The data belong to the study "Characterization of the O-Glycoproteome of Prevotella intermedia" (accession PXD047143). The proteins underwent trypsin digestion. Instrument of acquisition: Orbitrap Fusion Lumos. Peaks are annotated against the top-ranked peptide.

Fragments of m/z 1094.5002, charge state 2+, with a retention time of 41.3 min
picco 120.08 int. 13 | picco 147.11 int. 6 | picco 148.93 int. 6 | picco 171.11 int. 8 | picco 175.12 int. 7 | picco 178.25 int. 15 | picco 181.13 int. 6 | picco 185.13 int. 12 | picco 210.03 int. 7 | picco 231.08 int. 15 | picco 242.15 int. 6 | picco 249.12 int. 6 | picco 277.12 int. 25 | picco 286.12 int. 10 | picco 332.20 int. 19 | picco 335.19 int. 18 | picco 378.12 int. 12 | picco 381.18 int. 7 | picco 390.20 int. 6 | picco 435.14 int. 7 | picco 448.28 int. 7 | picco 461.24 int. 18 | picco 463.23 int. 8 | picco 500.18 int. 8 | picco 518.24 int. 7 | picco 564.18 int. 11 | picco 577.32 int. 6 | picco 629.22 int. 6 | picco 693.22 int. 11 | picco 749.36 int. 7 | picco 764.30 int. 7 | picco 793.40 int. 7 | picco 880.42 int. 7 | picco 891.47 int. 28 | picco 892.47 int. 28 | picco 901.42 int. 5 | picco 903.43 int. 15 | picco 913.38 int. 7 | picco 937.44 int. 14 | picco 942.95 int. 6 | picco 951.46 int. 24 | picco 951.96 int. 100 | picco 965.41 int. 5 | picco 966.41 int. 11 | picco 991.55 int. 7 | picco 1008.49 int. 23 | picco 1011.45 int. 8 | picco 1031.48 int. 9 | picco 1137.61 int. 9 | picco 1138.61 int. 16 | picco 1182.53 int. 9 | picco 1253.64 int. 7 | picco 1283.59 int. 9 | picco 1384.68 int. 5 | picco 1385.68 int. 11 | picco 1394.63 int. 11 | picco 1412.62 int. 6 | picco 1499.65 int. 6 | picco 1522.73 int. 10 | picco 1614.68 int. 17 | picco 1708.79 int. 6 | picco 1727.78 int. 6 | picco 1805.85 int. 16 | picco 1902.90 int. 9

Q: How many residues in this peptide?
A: 20 amino acid residues.

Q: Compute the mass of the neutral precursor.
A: 2186.986 Da [(m/z − 1.00728) × 2].

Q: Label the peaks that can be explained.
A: 147.11 y1, 335.19 y3, 448.28 y4, 577.32 y5, 1182.53 y11, 1283.59 y12, 1412.62 y13, 1499.65 y14, 1614.68 y15, 1727.78 y16, 185.13 b2, 332.20 b3, 461.24 b4, 390.20 internal-IFE, 120.08 F immonium

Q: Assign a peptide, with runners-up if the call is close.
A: AIFEIDSETM(ox)AGSNEEISTK
ID confidence: 98%

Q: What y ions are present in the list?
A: y1, y3, y4, y5, y11, y12, y13, y14, y15 and y16.

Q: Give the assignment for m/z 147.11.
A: At m/z 147.11: y1, corresponding to the last residue (K), charge 1+.

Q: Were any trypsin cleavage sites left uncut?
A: Count: 0.

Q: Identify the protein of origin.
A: Band 7 protein (CTM50_04410, A0A2D3NAA1), residues 143 to 162.